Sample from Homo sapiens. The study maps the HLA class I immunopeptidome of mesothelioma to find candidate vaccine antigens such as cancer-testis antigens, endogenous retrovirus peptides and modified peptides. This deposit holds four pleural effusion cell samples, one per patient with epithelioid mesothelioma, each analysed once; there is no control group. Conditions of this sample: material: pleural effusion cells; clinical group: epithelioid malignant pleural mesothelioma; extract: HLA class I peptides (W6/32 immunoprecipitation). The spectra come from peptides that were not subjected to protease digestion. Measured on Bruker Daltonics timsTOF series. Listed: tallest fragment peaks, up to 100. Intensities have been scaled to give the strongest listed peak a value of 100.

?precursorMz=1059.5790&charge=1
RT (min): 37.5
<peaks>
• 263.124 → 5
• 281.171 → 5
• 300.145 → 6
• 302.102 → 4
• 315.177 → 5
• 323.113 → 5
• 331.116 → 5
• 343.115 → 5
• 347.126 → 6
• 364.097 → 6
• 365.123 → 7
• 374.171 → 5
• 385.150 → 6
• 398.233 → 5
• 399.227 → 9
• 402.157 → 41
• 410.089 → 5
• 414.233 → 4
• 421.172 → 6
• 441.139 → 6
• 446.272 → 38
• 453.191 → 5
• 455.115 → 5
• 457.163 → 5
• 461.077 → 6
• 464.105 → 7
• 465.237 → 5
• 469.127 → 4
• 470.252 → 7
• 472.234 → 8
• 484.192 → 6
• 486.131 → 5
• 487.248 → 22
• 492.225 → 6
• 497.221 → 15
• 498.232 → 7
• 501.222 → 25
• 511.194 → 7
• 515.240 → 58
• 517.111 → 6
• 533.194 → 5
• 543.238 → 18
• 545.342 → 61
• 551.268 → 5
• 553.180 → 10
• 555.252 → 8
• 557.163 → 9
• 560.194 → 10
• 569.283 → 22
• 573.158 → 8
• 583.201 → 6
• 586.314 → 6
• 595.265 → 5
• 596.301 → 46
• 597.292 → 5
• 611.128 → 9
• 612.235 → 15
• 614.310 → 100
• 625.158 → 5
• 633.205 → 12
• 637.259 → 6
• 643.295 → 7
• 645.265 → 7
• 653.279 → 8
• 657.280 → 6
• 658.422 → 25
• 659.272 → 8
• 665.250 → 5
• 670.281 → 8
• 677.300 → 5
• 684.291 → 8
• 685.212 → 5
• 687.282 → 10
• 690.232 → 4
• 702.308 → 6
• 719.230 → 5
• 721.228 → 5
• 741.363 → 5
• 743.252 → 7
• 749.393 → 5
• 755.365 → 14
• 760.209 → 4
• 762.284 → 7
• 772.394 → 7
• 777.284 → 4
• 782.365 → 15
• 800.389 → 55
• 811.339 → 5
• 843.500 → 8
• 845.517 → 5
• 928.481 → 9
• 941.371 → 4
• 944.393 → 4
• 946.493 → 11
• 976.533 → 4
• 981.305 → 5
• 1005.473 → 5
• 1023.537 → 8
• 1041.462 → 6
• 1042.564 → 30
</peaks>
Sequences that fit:
1) SENAIVWKI, probability 99%
Chemical formula: C49H78N12O14 | Error: -4.1 ppm | Bonds covered: 7 of 8 | Source protein: AP-2 complex subunit mu (AP2M1, Q96CW1) | Species: Homo sapiens | Stretches of unproven order: S1-E2
Annotation:
315.177	int(WK)
331.116	b3
398.233	int(NAIV)
402.157	b4
446.272	y3
487.248	a5
515.240	b5
545.342	y4
586.314	a6
596.301	b6-H2O
614.310	b6
658.422	y5
772.394	a7
782.365	b7-H2O
800.389	b7
843.500	y7
928.481	b8